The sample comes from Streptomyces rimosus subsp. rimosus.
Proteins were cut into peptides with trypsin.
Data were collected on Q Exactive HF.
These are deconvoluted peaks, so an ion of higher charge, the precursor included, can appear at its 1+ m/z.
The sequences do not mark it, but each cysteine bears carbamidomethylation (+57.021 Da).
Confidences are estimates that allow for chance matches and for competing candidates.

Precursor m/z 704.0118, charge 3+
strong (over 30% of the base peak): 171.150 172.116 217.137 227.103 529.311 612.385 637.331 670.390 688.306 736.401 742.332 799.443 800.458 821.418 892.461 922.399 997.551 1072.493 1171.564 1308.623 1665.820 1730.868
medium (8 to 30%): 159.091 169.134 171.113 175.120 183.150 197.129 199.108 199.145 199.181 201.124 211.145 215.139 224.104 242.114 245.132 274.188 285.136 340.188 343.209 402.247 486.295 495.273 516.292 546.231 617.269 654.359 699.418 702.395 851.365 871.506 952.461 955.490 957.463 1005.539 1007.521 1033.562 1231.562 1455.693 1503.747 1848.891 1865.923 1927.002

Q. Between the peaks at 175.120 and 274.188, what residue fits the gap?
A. The step is 99.068; valine (V) has residue mass 99.068 and matches it.

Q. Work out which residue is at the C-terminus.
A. R, that is, arginine.

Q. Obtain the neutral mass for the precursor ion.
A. With 1.00728 as the proton mass, (m/z − 1.00728) × 3 = 2109.014 Da.

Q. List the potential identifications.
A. MIEAPIFHVN[Deamidated]GDDPEAVVR - 0.99

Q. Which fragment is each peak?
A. 175.120 -> y1, 217.137 -> a2, 245.132 -> b2, 274.188 -> y2, 495.273 -> int. PIFH, 670.390 -> y6, 957.463 -> y9, 1072.493 -> y10, 1171.564 -> y11, 1308.623 -> y12, 1455.693 -> y13, 1665.820 -> y15, 1848.891 -> y17-NH3, 1865.923 -> y17

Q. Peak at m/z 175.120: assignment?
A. m/z 175.120, ion y1, the last residue (R), charge 1+.